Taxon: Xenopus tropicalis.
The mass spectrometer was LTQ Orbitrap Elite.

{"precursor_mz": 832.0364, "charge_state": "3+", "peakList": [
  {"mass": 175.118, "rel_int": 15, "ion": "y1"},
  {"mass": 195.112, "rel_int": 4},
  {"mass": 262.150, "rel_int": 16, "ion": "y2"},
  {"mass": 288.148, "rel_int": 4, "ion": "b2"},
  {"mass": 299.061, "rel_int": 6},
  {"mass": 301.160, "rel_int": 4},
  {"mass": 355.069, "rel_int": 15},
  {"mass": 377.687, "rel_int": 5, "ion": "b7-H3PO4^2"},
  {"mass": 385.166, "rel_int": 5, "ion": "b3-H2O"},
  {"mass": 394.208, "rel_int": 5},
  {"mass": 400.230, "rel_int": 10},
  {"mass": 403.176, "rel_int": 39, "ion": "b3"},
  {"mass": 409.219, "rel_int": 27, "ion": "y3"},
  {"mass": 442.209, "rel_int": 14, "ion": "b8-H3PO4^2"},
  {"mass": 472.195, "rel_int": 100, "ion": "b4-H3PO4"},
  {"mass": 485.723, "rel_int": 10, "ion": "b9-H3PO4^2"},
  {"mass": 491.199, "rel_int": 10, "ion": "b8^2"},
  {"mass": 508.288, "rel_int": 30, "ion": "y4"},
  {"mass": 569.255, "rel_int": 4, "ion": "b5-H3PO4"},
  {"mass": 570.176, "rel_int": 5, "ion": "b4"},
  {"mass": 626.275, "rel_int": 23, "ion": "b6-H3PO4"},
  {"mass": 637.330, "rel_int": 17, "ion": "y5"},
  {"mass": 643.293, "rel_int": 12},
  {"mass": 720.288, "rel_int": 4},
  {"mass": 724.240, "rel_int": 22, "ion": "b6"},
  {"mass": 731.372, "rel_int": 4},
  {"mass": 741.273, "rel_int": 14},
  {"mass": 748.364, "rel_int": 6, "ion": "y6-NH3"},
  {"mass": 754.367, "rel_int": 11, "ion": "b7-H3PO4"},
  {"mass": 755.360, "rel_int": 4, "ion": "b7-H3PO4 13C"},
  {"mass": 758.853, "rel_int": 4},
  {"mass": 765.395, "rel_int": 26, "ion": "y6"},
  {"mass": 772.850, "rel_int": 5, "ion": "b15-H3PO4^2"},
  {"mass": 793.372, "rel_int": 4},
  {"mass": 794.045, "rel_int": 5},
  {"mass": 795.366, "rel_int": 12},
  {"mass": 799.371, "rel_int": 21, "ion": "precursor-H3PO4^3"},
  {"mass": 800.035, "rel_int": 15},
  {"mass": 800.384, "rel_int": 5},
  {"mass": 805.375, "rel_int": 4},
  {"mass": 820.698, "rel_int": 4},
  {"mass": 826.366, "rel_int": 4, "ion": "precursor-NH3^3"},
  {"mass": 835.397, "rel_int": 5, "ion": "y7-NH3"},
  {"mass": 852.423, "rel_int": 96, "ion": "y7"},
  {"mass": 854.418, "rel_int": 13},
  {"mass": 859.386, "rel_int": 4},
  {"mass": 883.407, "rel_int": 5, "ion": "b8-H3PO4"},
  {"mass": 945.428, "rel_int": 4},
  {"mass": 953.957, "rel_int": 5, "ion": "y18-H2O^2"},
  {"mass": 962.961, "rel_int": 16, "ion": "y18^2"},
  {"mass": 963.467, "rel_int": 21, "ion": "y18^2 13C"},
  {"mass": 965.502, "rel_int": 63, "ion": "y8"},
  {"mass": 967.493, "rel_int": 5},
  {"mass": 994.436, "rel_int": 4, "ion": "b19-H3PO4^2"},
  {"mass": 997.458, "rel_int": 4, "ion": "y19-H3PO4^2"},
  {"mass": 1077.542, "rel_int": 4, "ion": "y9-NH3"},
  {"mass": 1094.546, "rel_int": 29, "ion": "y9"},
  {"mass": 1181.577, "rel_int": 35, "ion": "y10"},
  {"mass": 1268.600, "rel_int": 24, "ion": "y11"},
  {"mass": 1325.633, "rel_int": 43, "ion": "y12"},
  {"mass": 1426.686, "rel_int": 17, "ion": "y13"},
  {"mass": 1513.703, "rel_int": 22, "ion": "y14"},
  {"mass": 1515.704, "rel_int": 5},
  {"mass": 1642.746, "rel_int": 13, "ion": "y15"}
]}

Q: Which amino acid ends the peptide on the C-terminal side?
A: Arginine, symbol R.

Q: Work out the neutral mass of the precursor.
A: It comes to 2493.087 Da, via (m/z − 1.00728) × 3.

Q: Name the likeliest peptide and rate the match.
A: RMDS(ph)PGKESTGSSELSQEVFSR (0.99)